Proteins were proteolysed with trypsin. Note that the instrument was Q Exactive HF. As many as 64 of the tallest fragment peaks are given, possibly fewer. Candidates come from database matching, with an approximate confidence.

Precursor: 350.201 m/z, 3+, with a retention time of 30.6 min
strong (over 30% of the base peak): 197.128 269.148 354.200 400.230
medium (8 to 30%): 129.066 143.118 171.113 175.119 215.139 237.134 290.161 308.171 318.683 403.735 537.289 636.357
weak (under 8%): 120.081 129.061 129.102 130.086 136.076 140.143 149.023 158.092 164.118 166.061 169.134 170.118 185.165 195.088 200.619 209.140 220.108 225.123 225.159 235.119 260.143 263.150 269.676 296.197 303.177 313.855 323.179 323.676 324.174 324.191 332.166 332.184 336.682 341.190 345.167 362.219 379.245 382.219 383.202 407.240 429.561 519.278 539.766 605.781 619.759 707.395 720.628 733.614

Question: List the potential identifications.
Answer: EIVAVHPQR, near certain

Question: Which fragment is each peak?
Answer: 143.118 int(VA-CO); 158.092 y1-NH3; 171.113 int(VA); 175.119 y1; 200.619 y3++; 209.140 int(VH-CO); 215.139 a2; 225.123 b2-H2O; 235.119 int(HP); 237.134 int(VH); 269.148 y4++; 303.177 y2; 308.171 int(AVH); 318.683 y5++; 324.191 b3-H2O; 354.200 y6++; 382.219 y3-H2O; 383.202 y3-NH3; 400.230 y3; 403.735 y7++; 407.240 int(VAVH); 519.278 y4-H2O; 537.289 y4; 636.357 y5; 707.395 y6